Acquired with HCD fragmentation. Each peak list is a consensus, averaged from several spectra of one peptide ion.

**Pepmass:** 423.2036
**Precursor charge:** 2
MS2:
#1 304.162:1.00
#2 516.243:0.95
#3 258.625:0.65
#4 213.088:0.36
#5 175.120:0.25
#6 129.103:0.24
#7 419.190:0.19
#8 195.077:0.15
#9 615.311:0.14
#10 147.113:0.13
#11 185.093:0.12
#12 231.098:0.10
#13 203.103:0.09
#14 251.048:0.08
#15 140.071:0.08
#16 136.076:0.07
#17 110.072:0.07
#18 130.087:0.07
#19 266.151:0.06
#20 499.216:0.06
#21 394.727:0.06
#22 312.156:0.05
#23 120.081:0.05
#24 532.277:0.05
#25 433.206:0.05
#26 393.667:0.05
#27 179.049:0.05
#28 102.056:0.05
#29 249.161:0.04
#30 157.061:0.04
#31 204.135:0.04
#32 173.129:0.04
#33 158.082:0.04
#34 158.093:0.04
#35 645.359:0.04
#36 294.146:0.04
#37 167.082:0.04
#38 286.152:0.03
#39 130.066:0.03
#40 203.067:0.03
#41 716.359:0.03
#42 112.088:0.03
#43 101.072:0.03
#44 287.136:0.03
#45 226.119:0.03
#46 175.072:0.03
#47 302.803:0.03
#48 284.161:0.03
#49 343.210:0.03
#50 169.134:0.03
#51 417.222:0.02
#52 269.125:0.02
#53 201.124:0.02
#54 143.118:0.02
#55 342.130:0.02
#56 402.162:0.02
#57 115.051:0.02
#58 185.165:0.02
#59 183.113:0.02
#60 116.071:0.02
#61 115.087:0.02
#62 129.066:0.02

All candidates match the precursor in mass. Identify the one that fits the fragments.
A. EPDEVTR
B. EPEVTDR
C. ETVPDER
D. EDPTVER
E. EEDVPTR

Selected: C, ETVPDER. Ion matches (b and y): 3 for A, 2 for B, 8 for C, 4 for D and 2 for E.

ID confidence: confident, 99%
Peak labels: 102.056 -> a1 | 112.088 -> imm R-NH3 | 158.093 -> y1-NH3 | 173.129 -> int. TV-CO | 175.120 -> y1 | 183.113 -> int. TV-H2O | 201.124 -> int. TV | 203.103 -> a2 | 213.088 -> b2-H2O | 231.098 -> b2 | 258.625 -> y4++ | 286.152 -> y2-H2O | 287.136 -> y2-NH3 | 304.162 -> y2 | 312.156 -> b3-H2O | 342.130 -> int. PDE | 402.162 -> y3-NH3 | 419.190 -> y3 | 499.216 -> y4-NH3 | 516.243 -> y4 | 615.311 -> y5 | 716.359 -> y6